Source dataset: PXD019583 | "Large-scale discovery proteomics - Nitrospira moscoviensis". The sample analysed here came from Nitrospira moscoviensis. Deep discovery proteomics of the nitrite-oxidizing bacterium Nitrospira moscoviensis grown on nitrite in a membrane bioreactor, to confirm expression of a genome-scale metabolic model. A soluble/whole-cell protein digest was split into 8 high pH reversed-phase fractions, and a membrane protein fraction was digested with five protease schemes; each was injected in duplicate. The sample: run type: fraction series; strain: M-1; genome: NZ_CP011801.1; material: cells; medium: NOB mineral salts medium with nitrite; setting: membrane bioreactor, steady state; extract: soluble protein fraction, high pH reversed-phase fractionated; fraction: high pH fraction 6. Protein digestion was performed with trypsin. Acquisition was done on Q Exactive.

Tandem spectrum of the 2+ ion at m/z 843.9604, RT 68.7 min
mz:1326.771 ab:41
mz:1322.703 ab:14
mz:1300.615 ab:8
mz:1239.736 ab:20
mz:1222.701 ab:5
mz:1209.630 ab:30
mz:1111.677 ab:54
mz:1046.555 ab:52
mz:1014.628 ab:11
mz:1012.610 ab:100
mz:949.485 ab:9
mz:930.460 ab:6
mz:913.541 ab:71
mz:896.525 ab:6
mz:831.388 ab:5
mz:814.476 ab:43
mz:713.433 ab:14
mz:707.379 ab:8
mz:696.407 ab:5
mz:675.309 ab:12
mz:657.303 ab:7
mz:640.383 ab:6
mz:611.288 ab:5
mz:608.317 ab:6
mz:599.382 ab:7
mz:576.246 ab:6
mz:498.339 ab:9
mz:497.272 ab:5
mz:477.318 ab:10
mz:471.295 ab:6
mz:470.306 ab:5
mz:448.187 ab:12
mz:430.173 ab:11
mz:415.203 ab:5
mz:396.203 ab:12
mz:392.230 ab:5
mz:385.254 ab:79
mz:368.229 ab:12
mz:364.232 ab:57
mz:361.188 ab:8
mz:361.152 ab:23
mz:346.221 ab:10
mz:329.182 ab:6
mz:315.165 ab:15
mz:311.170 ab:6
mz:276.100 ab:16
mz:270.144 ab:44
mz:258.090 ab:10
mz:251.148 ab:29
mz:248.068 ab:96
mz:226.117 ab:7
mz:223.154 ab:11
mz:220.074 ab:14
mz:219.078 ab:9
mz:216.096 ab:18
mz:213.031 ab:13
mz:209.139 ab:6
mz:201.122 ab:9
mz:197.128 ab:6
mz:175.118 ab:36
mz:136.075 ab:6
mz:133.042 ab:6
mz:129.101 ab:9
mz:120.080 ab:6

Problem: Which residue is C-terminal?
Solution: Arginine, symbol R.

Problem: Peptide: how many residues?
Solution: Residues: 15.

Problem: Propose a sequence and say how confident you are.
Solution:
1. SC(+57.02)ISQVVVTNTIPLR | very high

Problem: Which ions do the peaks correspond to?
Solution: 1012.610 y9, 248.068 b2, 385.254 y3, 913.541 y8, 1111.677 y10, 814.476 y7, 1326.771 y12, 175.118 y1, 361.152 b3, 1239.736 y11, 216.096 int SQ, 315.165 int SQV, 220.074 a2, 713.433 y6, 675.309 b6, 368.229 y3-NH3, 448.187 b4, 430.173 b4-H2O, 498.339 y4, 201.122 int IS, 599.382 y5, 657.303 b6-H2O, 311.170 int ISQ-H2O, 576.246 b5, 329.182 int ISQ, 133.042 imm. C(cam), 696.407 y6-NH3, 1222.701 y11-NH3
Probably co-isolated: LLHLYPQYVAAIER (2+, m/z 843.47): 364.232 b3, 477.318 b4, 1046.555 y9, 1322.703 y11